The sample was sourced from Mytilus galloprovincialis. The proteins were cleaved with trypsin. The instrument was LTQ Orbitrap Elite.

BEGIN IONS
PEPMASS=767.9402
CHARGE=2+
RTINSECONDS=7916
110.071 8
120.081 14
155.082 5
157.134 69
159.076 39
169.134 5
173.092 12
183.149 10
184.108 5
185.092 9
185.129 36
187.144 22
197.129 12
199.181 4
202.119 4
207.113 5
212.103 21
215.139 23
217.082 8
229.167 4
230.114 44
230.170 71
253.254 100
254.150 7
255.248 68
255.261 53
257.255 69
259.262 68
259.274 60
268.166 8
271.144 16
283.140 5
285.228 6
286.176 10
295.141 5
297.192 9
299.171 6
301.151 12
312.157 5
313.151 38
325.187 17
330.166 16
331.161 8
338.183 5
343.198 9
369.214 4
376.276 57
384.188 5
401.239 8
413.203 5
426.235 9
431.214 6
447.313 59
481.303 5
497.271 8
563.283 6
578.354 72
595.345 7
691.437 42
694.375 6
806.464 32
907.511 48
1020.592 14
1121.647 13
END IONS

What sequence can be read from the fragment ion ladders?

Taking the precursor at m/z 767.9402 with its charge of 2+, we get a neutral mass of 1533.866 Da.

Reading from the C-terminal end, the y series starts at water plus a proton (19.018):
y1 376.276: +357.258 = K(+229.16)
y2 447.313: +71.037 = A
y3 578.354: +131.041 = M
y4 691.437: +113.083 = L/I
y5 806.464: +115.027 = D
y6 907.511: +101.047 = T
y7 1020.592: +113.081 = L/I
y8 1121.647: +101.055 = T
The gap from the last y ion to the whole peptide (MH+) is 413.23, which corresponds to a gap of unknown composition

Beginning at a proton (1.007), read the b ions from the N-terminus:
b2 185.129: +184.122 = a gap that may be A + L/I (this step gives no order)
b3 286.176: +101.047 = T
b4 343.198: +57.022 = G

From b 343.198, y 1121.647 and the neutral mass: 71.04 = A

Sequence with mass gaps: <gap 184.122>TGATLTDLMAK(tmt). L = Leu or Ile.

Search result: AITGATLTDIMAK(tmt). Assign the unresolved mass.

Gap 184.122 -> AI (184.121)
Peptide mass: 1533.864 Da (calculated).

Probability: 0.99
Marked peaks: 376.276 (y(1)), 447.313 (y(2)), 578.354 (y(3)), 691.437 (y(4)), 806.464 (y(5)), 907.511 (y(6)), 1020.592 (y(7)), 1121.647 (y(8)), 185.129 (b(2)), 286.176 (b(3)), 343.198 (b(4)), 268.166 (b(3)-H2O), 325.187 (b(4)-H2O), 497.271 (b(6)-H2O), 157.134 (a(2)), 212.103 (TGA-H2O internal), 230.114 (TGA internal), 312.157 (LTD-H2O internal), 330.166 (LTD internal), 331.161 (TGAT internal), 431.214 (TLTD internal), 230.170 (intact tag)